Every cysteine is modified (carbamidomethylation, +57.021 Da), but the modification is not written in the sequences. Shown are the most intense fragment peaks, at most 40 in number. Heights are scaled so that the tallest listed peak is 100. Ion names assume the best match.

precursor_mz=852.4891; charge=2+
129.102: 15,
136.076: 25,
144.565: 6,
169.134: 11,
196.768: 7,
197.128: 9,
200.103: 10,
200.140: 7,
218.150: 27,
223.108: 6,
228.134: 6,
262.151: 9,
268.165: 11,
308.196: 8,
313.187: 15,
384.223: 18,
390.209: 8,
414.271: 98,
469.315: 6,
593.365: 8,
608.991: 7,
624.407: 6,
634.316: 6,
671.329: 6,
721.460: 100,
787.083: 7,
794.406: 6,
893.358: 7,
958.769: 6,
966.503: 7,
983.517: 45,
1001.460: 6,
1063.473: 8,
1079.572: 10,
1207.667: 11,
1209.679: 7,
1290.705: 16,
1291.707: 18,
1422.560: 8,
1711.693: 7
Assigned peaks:
| m/z | ion |
|---|---|
| 218.150 | y2 +AK |
| 414.271 | y4 +PV |
| 624.407 | y6 +PI |
| 721.460 | y7 +P |
| 1079.572 | y10 +END |
| 1207.667 | y11 +K |
| 313.187 | b3 +IAQ |
| 384.223 | b4 +A |
| 983.517 | b9 |
| 1290.705 | b12 +PPI |
| 129.102 | y1-18 |
| 200.140 | y2-18 |
| 169.134 | int(PV-28) |
| 197.128 | int(PV) |
| 200.103 | int(AQ) |
| 268.165 | int(PVA) |
| 308.196 | int(PPI) |
| 1291.707 | b12 isotope |
Putative IDs: {"IAQALKENDPPIPVAK": 0.99}
Precursor mass error: +1.1 ppm | Matched intensity: 72% | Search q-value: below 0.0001 | Protein match: Protein disulfide-isomerase A4 (PDIA4, E6ZII6)

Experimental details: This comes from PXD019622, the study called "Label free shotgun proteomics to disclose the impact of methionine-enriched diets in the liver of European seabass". The sample is from Dicentrarchus labrax. Experimental condition: material: liver; time: 85 days of feeding. The peptides result from digestion with trypsin. The mass spectrometer used for acquisition was Q Exactive.